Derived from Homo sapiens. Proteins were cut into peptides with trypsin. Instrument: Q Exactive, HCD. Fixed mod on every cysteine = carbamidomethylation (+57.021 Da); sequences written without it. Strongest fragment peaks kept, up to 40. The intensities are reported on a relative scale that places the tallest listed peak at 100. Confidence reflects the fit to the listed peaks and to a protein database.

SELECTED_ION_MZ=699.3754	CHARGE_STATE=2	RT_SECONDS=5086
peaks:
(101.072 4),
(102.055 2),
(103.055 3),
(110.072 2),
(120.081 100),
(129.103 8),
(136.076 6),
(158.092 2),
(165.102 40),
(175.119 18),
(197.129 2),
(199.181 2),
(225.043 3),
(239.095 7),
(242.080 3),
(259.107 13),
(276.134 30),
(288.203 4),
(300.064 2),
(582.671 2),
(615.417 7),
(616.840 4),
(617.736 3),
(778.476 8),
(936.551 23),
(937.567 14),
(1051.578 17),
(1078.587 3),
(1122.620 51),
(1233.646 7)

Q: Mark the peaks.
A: 101.072 (Imm-Q), 120.081 (Imm-F), 136.076 (Imm-Y), 158.092 (y1-NH3), 175.119 (y1), 259.107 (b2-NH3), 276.134 (b2), 288.203 (y2), 615.417 (y5), 616.840 (y11-H2O(2+)), 778.476 (y6), 936.551 (y8), 1051.578 (y9), 1122.620 (y10), 1233.646 (y11-NH3)

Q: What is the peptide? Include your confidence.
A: FQADGTYTLIIR
Match probability: 0.99